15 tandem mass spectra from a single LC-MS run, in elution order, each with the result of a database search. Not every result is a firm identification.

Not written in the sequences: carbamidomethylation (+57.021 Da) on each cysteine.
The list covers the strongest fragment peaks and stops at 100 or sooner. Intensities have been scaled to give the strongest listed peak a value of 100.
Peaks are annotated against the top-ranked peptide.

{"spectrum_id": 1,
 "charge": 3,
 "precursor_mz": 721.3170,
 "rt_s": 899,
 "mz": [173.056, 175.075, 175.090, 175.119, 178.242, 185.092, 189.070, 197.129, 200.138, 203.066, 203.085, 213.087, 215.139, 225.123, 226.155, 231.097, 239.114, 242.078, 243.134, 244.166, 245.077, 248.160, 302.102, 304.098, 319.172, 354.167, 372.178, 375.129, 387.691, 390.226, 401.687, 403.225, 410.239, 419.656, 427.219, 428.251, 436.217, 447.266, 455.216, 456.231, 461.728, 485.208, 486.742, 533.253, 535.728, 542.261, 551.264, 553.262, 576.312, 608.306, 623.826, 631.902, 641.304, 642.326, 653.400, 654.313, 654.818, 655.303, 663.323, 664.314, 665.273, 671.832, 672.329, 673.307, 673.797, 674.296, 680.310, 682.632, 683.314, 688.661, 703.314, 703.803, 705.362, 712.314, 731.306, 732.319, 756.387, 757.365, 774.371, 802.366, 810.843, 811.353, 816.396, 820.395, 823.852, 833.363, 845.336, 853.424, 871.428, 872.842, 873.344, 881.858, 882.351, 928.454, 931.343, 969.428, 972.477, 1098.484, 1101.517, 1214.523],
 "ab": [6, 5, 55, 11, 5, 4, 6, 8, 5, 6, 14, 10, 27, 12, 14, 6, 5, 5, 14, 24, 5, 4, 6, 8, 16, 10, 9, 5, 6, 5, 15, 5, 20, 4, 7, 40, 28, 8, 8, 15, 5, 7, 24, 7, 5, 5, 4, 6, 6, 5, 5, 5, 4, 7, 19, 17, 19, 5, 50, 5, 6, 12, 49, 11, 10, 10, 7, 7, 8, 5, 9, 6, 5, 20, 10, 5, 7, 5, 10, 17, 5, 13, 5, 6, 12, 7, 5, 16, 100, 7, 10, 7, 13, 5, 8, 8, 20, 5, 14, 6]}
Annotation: 175.119 is y1, 319.172 is y3, 456.231 is y4, 642.326 is y6, 853.424 is y8, 427.219 is y8^2+, 203.066 is b2, 461.728 is y9-H3PO4^2+, 811.353 is b8-H2O, 175.075 is a2
Best match: DSLSTHTSPSQS(ph)PNSVHGSR selected as M+1
How sure: leaning
Alternative assignments: DSLSTHTS(ph)PSQSPNSVHGSR selected as M+1 [doubtful]; DSLS(ph)THTSPSQSPNSVHGSR selected as M+1 [doubtful]
Protein: Rabenosyn-5 (Rbsn, Q80Y56)
Species: Mus musculus

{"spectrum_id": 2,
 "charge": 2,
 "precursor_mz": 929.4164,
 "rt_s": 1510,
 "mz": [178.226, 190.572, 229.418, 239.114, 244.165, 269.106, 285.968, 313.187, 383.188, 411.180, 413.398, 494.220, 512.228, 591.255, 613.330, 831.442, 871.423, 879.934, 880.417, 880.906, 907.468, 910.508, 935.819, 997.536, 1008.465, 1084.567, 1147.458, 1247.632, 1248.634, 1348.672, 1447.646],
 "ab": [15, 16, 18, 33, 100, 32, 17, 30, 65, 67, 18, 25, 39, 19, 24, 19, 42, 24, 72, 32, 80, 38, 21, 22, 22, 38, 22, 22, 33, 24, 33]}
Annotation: 244.165 is y2, 1008.465 is y9, 411.180 is b4, 512.228 is b5, 313.187 is y3-H3PO4, 613.330 is y6-H3PO4, 910.508 is y9-H3PO4, 997.536 is y10-H3PO4, 1084.567 is y11-H3PO4, 1247.632 is y12-H3PO4, 1348.672 is y13-H3PO4, 494.220 is b5-H2O, 383.188 is a4, 879.934 is precursor-H3PO4^2+, 239.114 is internal HT, 269.106 is internal MH, 1248.634 is y12-H3PO4 M+1
Best match: AAMHTYSSPTVATQS(ph)PK selected as M+1
How sure: fairly confident
Alternative assignments: none found
Protein: Probable ATP-dependent RNA helicase DDX20 (Ddx20, Q9JJY4)
Species: Mus musculus

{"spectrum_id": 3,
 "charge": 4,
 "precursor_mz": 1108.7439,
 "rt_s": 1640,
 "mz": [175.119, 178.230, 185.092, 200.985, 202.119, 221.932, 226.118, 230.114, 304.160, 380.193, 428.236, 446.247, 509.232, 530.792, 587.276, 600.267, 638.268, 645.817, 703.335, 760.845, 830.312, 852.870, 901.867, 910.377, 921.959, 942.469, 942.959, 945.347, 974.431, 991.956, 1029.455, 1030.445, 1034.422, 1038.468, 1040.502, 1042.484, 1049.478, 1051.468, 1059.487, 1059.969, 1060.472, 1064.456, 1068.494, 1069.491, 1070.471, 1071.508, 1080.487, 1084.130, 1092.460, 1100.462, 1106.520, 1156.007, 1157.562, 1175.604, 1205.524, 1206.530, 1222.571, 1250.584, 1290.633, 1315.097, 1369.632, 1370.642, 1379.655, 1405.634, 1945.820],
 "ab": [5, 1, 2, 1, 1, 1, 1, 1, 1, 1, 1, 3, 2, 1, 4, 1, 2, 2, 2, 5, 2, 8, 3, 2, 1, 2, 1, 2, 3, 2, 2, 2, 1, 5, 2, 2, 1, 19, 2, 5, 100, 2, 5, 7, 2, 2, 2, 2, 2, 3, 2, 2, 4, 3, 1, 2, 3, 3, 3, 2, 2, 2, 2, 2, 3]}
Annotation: 175.119 is y1, 304.160 is y2, 587.276 is y5, 1070.471 is y29^3+, 230.114 is b2, 1068.494 is b9, 1222.571 is b11, 1042.484 is y9-H3PO4, 942.469 is y17-H3PO4^2+, 1106.520 is y21-H3PO4^2+, 1051.468 is b9-NH3, 202.119 is a2, 1040.502 is a9, 1069.491 is b9 M+1
Best match: QTPERPTEEPGPQEEEGETAGEAPQVHHAATERTS(ph)PGEER selected as M+1
How sure: tentative
Alternative assignments: QTPERPTEEPGPQEEEGETAGEAPQVHHAATERT(ph)SPGEER selected as M+1 [doubtful]

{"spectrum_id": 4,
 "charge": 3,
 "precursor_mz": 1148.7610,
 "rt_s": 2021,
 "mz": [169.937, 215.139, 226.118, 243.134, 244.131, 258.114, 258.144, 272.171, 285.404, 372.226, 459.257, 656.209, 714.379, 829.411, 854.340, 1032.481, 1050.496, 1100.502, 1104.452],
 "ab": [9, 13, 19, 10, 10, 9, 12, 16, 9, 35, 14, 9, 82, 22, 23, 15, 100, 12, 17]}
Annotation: 372.226 is y3, 459.257 is y4, 714.379 is y7, 829.411 is y8, 243.134 is b2, 258.144 is y2-NH3, 854.340 is y16-H3PO4^2+, 215.139 is a2, 226.118 is internal QP
Best match: ELVGDTGS(ph)QEGDNEQPS(ph)GSET(ph)EEDPSASPQK
How sure: doubtful
Alternative assignments: ELVGDTGS(ph)QEGDNEQPS(ph)GS(ph)ETEEDPSASPQK [doubtful]; ELVGDTGS(ph)QEGDNEQPSGS(ph)ET(ph)EEDPSASPQK [doubtful]; ELVGDT(ph)GSQEGDNEQPS(ph)GSET(ph)EEDPSASPQK [doubtful]

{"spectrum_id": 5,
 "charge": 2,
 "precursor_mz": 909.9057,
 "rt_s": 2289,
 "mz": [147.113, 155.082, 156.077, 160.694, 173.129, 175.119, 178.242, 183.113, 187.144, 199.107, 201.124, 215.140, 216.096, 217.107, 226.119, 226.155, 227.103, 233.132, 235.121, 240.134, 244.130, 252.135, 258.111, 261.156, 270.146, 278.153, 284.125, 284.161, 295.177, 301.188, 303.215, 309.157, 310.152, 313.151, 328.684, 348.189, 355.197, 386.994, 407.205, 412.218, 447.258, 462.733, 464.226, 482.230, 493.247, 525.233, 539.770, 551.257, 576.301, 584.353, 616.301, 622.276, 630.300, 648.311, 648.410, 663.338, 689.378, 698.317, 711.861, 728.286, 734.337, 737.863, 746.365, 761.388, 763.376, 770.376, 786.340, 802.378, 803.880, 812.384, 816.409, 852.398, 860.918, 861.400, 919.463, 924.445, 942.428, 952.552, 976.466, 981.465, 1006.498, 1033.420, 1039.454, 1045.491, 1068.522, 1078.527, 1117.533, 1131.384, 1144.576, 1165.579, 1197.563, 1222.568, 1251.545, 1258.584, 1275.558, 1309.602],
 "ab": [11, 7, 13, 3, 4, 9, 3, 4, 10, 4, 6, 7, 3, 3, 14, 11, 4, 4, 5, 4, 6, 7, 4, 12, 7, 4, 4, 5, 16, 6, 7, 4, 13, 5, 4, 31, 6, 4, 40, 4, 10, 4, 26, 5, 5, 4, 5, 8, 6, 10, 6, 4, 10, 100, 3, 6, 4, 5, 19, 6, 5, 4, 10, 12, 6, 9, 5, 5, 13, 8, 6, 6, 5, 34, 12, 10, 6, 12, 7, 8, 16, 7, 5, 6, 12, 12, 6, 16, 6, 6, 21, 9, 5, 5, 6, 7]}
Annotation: 156.077 is y1, 310.152 is y3, 407.205 is y4, 464.226 is y5, 551.257 is y6, 648.311 is y7, 761.388 is y8, 919.463 is y10, 1006.498 is y11, 1222.568 is y13, 1309.602 is y14, 215.140 is b2, 630.300 is y7-H2O, 1117.533 is y12-H2O, 284.161 is b3-H3PO4, 412.218 is b4-H3PO4, 187.144 is a2, 860.918 is precursor-H3PO4^2+, 252.135 is internal GPP, 309.157 is internal GPPG, 355.197 is internal LPSG
Best match: TLS(ph)QSSESGTLPSGPPGH
How sure: fairly confident
Alternative assignments: T(ph)LSQSSESGTLPSGPPGH [doubtful]
Protein: Protein NDRG2 (Ndrg2, Q9QYG0)
Species: Mus musculus

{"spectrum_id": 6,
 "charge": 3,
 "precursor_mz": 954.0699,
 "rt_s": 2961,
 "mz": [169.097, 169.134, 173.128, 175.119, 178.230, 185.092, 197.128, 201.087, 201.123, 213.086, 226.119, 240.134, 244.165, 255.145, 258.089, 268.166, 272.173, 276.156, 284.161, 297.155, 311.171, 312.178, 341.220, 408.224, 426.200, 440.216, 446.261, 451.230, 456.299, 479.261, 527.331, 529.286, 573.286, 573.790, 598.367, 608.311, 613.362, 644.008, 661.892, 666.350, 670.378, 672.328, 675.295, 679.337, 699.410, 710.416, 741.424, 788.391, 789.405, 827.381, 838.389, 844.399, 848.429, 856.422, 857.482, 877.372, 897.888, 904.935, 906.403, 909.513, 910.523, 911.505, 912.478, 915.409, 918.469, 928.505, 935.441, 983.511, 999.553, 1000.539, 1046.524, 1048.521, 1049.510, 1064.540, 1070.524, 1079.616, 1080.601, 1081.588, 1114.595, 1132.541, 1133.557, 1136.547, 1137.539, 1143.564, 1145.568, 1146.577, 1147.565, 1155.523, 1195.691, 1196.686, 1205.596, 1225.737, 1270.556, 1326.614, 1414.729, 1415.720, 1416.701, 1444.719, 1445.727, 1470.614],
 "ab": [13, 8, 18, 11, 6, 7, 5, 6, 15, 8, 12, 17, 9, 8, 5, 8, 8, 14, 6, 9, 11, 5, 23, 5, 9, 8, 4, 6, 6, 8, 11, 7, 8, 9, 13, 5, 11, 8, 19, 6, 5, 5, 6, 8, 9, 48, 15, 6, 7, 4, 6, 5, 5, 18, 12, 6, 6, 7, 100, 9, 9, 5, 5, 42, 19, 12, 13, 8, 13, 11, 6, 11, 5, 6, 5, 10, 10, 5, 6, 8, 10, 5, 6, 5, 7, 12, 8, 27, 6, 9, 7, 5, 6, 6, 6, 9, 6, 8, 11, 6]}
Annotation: 244.165 is y2, 341.220 is y3, 788.391 is y8, 1048.521 is y10, 1145.568 is y11, 573.286 is y11^2+, 877.372 is y16^2+, 297.155 is b4-H2O, 573.790 is y11^2+ M+1, 1146.577 is y11 M+1
Best match: GGSLGCQTETDPDTQS(ph)PPYMGATSPPK selected as M+1
How sure: tentative
Alternative assignments: GGSLGCQTETDPDT(ph)QSPPYMGATSPPK selected as M+1 [doubtful]

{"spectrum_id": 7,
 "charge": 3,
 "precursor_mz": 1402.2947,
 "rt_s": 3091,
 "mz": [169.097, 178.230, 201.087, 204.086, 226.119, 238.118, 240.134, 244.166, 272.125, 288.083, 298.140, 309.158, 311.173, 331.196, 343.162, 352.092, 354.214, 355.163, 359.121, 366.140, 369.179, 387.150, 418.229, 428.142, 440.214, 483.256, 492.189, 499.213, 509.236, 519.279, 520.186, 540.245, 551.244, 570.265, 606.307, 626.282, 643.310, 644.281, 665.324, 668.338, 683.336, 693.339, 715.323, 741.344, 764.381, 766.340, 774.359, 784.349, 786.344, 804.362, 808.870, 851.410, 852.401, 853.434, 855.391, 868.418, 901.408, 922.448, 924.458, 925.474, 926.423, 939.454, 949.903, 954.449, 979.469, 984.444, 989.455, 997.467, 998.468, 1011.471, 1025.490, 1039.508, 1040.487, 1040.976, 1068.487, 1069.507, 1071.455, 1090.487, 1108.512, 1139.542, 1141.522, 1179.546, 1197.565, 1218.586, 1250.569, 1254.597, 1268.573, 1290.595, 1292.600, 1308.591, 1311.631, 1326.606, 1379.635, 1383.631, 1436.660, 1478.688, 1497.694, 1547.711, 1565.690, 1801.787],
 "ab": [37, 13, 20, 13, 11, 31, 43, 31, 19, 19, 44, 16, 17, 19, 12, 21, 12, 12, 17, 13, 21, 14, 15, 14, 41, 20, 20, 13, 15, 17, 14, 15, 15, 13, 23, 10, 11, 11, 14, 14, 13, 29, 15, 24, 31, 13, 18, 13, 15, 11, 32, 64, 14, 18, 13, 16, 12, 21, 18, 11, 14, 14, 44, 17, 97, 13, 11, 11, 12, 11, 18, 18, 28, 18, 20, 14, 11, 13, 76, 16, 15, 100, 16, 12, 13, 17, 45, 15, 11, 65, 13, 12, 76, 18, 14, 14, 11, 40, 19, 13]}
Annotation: no assignments
Best match: no peptide assigned

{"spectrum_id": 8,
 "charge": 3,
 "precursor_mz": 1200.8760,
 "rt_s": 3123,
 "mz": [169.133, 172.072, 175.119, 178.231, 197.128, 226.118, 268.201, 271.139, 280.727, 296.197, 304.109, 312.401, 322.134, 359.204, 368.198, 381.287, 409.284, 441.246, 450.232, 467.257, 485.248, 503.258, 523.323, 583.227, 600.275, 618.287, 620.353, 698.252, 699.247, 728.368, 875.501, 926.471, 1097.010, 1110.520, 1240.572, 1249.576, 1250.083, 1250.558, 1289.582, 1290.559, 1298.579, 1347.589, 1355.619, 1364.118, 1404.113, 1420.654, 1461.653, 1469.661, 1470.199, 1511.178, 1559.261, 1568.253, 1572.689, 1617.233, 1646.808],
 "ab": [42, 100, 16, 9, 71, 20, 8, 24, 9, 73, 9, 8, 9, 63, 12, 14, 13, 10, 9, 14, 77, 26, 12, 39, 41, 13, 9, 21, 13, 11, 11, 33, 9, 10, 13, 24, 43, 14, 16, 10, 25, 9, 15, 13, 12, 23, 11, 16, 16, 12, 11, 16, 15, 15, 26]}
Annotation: 175.119 is y1, 359.204 is y3, 583.227 is y5, 698.252 is y6, 1617.233 is y29^2+, 172.072 is b2, 271.139 is b3, 368.198 is b4, 467.257 is b5, 485.248 is y5-H3PO4, 600.275 is y6-H3PO4, 728.368 is y7-H3PO4, 926.471 is y9-H3PO4, 1298.579 is y24-H3PO4^2+, 1568.253 is y29-H3PO4^2+, 450.232 is b5-NH3, 1572.689 is b30-H3PO4^2+, 169.133 is internal VP-CO, 197.128 is internal VP, 296.197 is internal VPV, 409.284 is internal PVVL, 441.246 is internal VLNN, 523.323 is internal PVVLN
Best match: GNVPVVLNNPY(ph)SENEQSPASGKQSPTKN(deam)GS(ph)PSR
How sure: fairly confident
Alternative assignments: none found
Protein: Nitric oxide synthase 1 (Nos1, Q9Z0J4)
Species: Mus musculus

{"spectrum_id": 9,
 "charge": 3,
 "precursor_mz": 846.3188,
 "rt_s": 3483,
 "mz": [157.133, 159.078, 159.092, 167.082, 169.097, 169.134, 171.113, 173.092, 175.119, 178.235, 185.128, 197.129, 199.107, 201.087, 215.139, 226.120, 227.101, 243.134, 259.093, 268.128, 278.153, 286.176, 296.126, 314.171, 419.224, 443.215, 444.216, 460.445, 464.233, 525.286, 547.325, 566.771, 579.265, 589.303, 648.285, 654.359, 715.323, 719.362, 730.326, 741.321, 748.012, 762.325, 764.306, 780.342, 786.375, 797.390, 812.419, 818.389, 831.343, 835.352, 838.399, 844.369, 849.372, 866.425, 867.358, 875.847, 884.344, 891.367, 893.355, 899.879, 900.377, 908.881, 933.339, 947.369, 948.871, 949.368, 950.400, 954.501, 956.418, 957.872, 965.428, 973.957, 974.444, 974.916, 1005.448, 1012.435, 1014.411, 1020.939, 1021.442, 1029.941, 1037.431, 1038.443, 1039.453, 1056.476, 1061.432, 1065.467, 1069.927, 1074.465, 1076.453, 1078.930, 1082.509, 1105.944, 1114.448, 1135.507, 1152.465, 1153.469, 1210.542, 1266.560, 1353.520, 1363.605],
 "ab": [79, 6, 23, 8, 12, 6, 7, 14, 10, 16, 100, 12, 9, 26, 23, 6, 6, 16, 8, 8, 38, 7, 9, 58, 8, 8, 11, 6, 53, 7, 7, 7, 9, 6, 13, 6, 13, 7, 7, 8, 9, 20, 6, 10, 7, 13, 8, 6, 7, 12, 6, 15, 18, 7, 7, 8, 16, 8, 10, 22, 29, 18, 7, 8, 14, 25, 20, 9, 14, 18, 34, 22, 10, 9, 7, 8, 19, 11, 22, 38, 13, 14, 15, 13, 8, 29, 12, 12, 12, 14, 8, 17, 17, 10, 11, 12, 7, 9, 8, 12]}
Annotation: 278.153 is y2, 464.233 is y3, 579.265 is y4, 780.342 is y6, 867.358 is y7, 185.128 is b2, 314.171 is b3, 648.285 is y5-H2O, 762.325 is y6-H2O, 950.400 is y8-H3PO4, 157.133 is a2, 286.176 is a3, 443.215 is internal AELE, 159.092 is imm W
Best match: IAELEEERS(ph)QGS(ph)T(ph)SNSDWMK
How sure: doubtful
Alternative assignments: IAELEEERS(ph)QGS(ph)TSNS(ph)DWMK [doubtful]; IAELEEERS(ph)QGS(ph)TS(ph)NSDWMK [doubtful]

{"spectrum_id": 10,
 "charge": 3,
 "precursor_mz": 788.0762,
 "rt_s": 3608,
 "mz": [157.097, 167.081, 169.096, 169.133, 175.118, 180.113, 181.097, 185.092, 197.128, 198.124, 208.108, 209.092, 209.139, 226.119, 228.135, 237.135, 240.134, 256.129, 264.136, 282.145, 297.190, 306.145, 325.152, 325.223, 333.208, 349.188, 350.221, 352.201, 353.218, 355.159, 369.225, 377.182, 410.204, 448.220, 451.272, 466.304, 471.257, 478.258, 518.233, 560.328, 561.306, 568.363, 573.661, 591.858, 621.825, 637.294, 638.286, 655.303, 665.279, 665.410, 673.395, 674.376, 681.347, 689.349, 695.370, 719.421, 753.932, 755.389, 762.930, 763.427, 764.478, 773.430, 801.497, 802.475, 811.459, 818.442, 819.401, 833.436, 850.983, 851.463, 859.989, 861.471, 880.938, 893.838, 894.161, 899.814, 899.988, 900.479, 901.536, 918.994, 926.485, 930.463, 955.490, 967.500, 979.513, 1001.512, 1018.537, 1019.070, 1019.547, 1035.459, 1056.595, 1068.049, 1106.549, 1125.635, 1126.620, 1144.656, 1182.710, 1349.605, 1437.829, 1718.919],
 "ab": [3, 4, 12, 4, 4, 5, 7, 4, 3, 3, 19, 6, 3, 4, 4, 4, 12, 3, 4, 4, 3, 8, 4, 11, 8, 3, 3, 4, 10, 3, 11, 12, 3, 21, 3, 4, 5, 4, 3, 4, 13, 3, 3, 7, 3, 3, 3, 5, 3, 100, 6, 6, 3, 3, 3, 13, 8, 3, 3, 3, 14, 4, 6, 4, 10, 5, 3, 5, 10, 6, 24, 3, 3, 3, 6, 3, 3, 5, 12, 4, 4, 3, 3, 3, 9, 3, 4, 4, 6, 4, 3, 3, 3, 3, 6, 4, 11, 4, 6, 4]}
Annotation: 175.118 is y1, 1018.537 is y8, 819.401 is y13^2+, 1068.049 is y17^2+, 1001.512 is y8-NH3, 1019.070 is y17-H3PO4^2+, 209.092 is b2-H2O, 1019.547 is y8 M+1
Best match: EPIDLRVKPT(ph)NSM(ox)IDRKPR selected as M+1
How sure: doubtful
Alternative assignments: EPIDLRVKPTNS(ph)M(ox)IDRKPR selected as M+1 [doubtful]

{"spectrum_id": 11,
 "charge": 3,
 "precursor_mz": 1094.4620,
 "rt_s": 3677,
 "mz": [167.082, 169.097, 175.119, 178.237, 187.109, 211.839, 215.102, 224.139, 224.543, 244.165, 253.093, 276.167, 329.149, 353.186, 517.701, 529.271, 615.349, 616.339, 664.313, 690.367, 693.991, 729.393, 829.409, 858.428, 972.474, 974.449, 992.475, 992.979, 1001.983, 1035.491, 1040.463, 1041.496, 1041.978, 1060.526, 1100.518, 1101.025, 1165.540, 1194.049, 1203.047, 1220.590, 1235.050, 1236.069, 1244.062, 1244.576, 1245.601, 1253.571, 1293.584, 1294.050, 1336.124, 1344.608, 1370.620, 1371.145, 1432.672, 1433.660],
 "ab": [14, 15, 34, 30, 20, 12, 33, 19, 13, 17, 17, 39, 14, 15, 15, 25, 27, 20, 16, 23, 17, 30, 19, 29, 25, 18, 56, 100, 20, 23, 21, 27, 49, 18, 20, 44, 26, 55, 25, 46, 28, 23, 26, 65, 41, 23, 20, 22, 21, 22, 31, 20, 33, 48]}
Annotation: 175.119 is y1, 276.167 is y2, 615.349 is y5, 729.393 is y6, 858.428 is y7, 972.474 is y8, 1220.590 is y10, 1432.672 is y12, 215.102 is b2, 329.149 is b3, 829.409 is y14-H3PO4^2+, 992.475 is y17-H3PO4^2+, 1100.518 is y19-H3PO4^2+, 1244.062 is y22-H3PO4^2+, 187.109 is a2, 992.979 is y17-H3PO4^2+ M+1, 1101.025 is y19-H3PO4^2+ M+1
Best match: VDNSS(ph)LTGESEPQTRS(ph)PDFTNENPLETR selected as M+1
How sure: tentative
Alternative assignments: VDNS(ph)SLTGESEPQTRS(ph)PDFTNENPLETR selected as M+1 [doubtful]; VDNSSLT(ph)GESEPQTRS(ph)PDFTNENPLETR selected as M+1 [doubtful]
Protein: Sodium/potassium-transporting ATPase subunit alpha-1 (Atp1a1, Q8VDN2)
Species: Mus musculus

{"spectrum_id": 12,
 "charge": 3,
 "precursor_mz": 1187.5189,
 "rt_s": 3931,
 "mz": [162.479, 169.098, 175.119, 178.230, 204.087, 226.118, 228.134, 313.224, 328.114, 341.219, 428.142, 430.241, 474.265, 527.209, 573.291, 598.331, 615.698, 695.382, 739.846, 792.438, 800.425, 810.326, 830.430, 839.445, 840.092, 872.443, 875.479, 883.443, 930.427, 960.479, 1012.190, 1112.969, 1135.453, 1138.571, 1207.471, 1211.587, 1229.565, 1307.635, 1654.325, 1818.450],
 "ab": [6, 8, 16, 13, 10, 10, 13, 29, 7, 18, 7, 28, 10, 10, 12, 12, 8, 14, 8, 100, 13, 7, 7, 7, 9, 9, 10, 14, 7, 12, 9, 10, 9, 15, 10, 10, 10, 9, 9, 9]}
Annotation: 175.119 is y1, 430.241 is y4, 598.331 is y6, 695.382 is y7, 792.438 is y8, 800.425 is b8, 875.479 is y9-H3PO4, 169.098 is b2-NH3, 883.443 is b9-H3PO4, 328.114 is internal PDD
Best match: KGTTPSDLT(ph)PDDS(ph)PLQSFPASPTST(ph)PPPAPASR
How sure: tentative
Alternative assignments: KGTTPSDLT(ph)PDDSPLQS(ph)FPASPTST(ph)PPPAPASR [doubtful]; KGTTPSDLTPDDS(ph)PLQS(ph)FPASPTST(ph)PPPAPASR [doubtful]; KGTTPSDLT(ph)PDDS(ph)PLQSFPAS(ph)PTSTPPPAPASR [doubtful]

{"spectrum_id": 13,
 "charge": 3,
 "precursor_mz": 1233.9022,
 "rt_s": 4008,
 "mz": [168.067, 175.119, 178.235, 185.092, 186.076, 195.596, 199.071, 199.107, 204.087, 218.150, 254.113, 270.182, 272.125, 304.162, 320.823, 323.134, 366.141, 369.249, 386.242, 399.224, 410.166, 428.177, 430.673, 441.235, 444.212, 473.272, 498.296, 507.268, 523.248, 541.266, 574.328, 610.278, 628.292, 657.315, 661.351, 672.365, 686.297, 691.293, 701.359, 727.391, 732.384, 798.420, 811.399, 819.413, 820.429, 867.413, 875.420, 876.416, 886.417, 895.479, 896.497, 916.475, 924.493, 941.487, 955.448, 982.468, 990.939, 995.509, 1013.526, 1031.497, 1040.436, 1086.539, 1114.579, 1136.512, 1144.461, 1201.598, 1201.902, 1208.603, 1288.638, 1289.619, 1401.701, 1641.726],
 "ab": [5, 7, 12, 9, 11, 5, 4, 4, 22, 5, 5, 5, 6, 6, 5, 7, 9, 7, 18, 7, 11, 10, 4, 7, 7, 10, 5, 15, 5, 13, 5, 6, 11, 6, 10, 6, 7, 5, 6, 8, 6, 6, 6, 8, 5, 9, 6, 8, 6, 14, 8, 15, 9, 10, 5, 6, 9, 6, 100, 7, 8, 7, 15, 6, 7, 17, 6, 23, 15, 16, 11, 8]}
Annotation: 218.150 is y2, 386.242 is y4, 473.272 is y5, 574.328 is y6, 661.351 is y7, 732.384 is y8, 819.413 is y9, 916.475 is y10, 1013.526 is y11, 507.268 is y11^2+, 1114.579 is y12, 1201.598 is y13, 1288.638 is y14, 1401.701 is y15, 701.359 is y15^2+, 270.182 is b3, 369.249 is b4, 498.296 is b5, 941.487 is b10, 995.509 is y11-H2O, 1641.726 is b18-H3PO4, 185.092 is internal PS, 199.107 is internal TP, 254.113 is internal PSS-H2O, 272.125 is internal PSS, 399.224 is internal GIVE, 444.212 is internal PSSAT
Best match: VGIVEPSSATS(ph)GDSDDAAPSSSSILSSTPPSASTSPAAK selected as M+1
How sure: doubtful
Alternative assignments: VGIVEPSSATSGDS(ph)DDAAPSSSSILSSTPPSASTSPAAK selected as M+1 [doubtful]; VGIVEPSSATSGDSDDAAPSSS(ph)SILSSTPPSASTSPAAK selected as M+1 [doubtful]; VGIVEPSSATSGDSDDAAPSSSS(ph)ILSSTPPSASTSPAAK selected as M+1 [doubtful]

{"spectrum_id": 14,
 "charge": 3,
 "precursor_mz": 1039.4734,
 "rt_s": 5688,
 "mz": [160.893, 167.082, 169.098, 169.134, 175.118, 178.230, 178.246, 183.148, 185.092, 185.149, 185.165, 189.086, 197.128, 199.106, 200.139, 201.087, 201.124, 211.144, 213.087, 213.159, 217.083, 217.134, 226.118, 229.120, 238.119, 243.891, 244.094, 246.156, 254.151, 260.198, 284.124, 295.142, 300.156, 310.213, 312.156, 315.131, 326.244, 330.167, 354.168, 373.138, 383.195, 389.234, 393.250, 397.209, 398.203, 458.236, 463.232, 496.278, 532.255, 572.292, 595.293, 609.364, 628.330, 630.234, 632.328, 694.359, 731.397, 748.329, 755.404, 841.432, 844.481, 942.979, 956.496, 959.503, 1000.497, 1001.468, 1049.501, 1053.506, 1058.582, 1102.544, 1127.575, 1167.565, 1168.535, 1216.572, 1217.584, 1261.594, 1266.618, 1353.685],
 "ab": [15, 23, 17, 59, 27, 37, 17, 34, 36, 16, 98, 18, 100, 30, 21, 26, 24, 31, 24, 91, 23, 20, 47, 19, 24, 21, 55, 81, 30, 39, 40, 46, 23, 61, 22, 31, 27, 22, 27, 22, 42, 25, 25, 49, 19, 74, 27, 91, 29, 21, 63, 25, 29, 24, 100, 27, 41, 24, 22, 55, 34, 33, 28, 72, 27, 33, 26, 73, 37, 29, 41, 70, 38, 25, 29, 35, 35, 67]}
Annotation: 260.198 is y2, 632.328 is y5, 731.397 is y6, 844.481 is y7, 959.503 is y8, 1058.582 is y9, 300.156 is b3, 397.209 is b4, 496.278 is b5, 609.364 is b6, 1353.685 is y12-H3PO4, 284.124 is internal DPA, 310.213 is internal LPV, 312.156 is internal TID-H2O, 330.167 is internal TID, 373.138 is internal NEE
Best match: ADLPVITIDPAS(ph)PQS(ph)PES(ph)VDLVNEELK
How sure: tentative
Alternative assignments: ADLPVIT(ph)IDPASPQS(ph)PES(ph)VDLVNEELK [doubtful]; ADLPVIT(ph)IDPAS(ph)PQSPES(ph)VDLVNEELK [doubtful]; ADLPVIT(ph)IDPAS(ph)PQS(ph)PESVDLVNEELK [doubtful]
Protein: Sodium/hydrogen exchanger 1 (Slc9a1, Q61165)
Species: Mus musculus

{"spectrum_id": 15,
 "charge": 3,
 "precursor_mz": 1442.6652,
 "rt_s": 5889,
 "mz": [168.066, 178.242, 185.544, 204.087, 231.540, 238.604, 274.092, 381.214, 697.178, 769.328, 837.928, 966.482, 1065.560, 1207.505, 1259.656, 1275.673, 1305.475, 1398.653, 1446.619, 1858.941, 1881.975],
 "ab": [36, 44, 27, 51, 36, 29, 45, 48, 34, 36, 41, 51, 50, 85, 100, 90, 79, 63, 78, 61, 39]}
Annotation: 381.214 is y3, 966.482 is y8, 1065.560 is y9, 1275.673 is y11, 837.928 is y15^2+, 1858.941 is y17, 1259.656 is y24^2+, 1305.475 is b11, 1207.505 is b11-H3PO4, 1446.619 is b14-H3PO4
Best match: SLLRS(ph)DS(ph)DEAAPAAPS(ph)PPPSPLAPSPSTNPLVDVELESFK
How sure: doubtful
Alternative assignments: S(ph)LLRSDS(ph)DEAAPAAPS(ph)PPPSPLAPSPSTNPLVDVELESFK [doubtful]; S(ph)LLRS(ph)DSDEAAPAAPS(ph)PPPSPLAPSPSTNPLVDVELESFK [doubtful]

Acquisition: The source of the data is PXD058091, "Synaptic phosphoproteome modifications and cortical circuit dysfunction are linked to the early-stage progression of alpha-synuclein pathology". The sample derives from Mus musculus. Recorded for this sample: strain: C57; material: sensorimotor cortex homogenate; treatment: monomeric alpha-synuclein (control); time: 3 months post-injection; extract: phosphopeptide enrichment (PolyMAC). Digestion protease: trypsin. The spectra come from Orbitrap Fusion Lumos, and fragmentation was by HCD.